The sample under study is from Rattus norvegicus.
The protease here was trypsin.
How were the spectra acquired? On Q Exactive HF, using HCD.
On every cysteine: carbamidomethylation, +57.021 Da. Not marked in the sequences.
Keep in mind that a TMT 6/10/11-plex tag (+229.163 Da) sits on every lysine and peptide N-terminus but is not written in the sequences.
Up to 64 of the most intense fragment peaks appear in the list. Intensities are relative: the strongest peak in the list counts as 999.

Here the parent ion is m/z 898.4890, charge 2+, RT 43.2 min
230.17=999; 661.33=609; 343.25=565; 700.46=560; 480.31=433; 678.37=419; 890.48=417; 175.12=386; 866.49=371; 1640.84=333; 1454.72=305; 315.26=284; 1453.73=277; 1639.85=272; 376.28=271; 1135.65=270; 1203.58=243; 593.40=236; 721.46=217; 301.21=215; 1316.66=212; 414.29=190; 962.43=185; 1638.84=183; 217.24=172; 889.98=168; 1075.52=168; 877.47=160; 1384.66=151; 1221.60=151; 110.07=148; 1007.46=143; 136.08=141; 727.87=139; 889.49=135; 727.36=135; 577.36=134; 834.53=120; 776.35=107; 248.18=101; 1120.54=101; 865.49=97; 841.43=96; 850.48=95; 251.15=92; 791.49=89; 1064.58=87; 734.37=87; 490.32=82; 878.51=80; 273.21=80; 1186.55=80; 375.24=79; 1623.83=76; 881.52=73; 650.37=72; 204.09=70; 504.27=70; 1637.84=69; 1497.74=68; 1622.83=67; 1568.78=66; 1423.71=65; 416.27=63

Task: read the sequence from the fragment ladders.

The precursor at m/z 898.4890, charge 2+, has a neutral mass of 1794.963 Da.

Reading from the C-terminal end, the y series starts at water plus a proton (19.018):
y1 175.12: +156.10 = R
y(n) 661.33: +486.21 = a gap, left open
y(n) 776.35: +115.02 = D
y(n) 962.43: +186.08 = W
y(n) 1075.52: +113.09 = L/I
y(n) 1203.58: +128.06 = Q
y(n) 1316.66: +113.08 = L/I
y(n) 1453.73: +137.07 = H
Last y ion to MH+: 342.24 = L/I with the terminal +229.16

b ions read from the N-terminal end; the starting point is a proton (1.007):
b1 343.25: +342.24 = L/I with the terminal +229.16
b2 480.31: +137.06 = H
b3 593.40: +113.09 = L/I
b4 721.46: +128.06 = Q
b5 834.53: +113.07 = L/I
b7 1135.65: +301.12 = a gap (could be D + W, in either order)

Reading, N- to C-terminus: LHLQLWD<gap 486.21>R (unresolved stretches are given as masses). Any L could be I.

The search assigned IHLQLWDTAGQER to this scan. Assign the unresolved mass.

Gap 486.21 -> TAGQE (486.207)
The whole peptide comes to 1794.958 Da, against 1794.963 measured.

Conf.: 99%
Peak labels: y1 175.12; y6 661.33; y7 776.35; y8 962.43; y9 1075.52; y10 1203.58; y11 1316.66; y12 1453.73; y12++ 727.36; b1 343.25; b2 480.31; b3 593.40; b4 721.46; b5 834.53; b7 1135.65; y10-NH3 1186.55; a1 315.26; parent-H2O++ 889.49; parent-NH3++ 889.98; H immonium 110.07; tag ion 230.17; y12++ iso1 727.87; y12 iso1 1454.72